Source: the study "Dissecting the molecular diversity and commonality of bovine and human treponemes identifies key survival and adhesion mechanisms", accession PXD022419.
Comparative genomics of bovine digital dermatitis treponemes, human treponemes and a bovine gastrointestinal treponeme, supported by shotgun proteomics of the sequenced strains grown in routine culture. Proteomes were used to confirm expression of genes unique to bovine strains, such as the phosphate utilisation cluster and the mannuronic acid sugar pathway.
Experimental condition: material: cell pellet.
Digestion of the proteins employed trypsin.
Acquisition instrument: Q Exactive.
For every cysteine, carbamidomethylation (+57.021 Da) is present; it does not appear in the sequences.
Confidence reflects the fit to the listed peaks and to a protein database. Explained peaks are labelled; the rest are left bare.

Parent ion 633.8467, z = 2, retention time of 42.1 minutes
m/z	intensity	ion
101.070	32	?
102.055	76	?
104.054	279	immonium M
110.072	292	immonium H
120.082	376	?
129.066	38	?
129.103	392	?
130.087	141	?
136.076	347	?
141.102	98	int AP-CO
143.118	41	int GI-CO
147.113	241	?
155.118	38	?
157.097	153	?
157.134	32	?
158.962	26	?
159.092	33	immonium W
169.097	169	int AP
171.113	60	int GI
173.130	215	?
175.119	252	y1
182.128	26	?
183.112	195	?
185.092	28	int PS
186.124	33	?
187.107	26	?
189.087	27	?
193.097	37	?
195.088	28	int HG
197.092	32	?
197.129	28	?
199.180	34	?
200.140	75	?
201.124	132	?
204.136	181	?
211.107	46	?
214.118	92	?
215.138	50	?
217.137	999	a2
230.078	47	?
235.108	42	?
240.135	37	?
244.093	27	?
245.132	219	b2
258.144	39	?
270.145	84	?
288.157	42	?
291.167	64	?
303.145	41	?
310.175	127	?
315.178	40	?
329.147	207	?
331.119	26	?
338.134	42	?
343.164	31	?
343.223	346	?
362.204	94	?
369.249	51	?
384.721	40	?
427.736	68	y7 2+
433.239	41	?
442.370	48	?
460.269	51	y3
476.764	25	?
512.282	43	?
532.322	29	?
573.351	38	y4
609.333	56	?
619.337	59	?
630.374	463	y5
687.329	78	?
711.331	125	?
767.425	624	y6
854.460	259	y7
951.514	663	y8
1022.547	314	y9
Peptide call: MIAPSHGIVWR [99%]
Formula: C58H91N17O13S
Error: +6.7 ppm
Bonds covered: 8 of 10
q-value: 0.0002
Observed mass: 1265.679 Da
Probably mixed in: VGSGFTVSVAASGK, charge 2, m/z 633.84; its peaks: y1 147.11, b2 157.10, y2 204.14, y3 291.17, y4 362.20, y5 433.24, y7 619.34